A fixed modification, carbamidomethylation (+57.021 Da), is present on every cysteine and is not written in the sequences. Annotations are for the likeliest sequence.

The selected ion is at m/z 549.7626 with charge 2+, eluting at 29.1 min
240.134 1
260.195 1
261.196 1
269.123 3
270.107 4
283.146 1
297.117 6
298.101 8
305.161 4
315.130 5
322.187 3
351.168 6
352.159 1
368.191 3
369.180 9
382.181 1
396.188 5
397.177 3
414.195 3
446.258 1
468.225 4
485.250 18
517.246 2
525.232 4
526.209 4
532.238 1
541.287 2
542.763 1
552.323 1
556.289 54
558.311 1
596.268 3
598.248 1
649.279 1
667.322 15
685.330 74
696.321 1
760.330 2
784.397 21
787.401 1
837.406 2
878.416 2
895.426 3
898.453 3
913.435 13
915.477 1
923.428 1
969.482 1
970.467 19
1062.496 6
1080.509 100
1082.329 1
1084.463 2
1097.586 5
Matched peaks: b3-18 = 297.117 | b3-17 = 298.101 | y2-17 = 305.161 | b3 = 315.130 | y2 = 322.187 | b4-18 = 396.188 | b4-17 = 397.177 | b4 = 414.195 | y3-17 = 468.225 | y3 = 485.250 | b5-18 = 525.232 | b5-17 = 526.209 | y4 = 556.289 | b6-18 = 596.268 | y5-18 = 667.322 | y5 = 685.330 | y6 = 784.397 | y7-18 = 895.426 | y7 = 913.435 | y8 = 970.467
Possible identities:
- QGEVEAYFR, 99%
Chemical formula: C49H71N13O16 | Intensity explained: 61% | Bonds covered: 7 of 8 | Precursor neutral mass: 1097.511 Da | Order not shown by the fragments: F8-R9

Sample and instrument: The sample is from Caulobacter vibrioides NA1000. Sample details: strain: NA1000; material: whole cells. The proteins were cleaved with trypsin. The mass spectrometer was timsTOF Pro.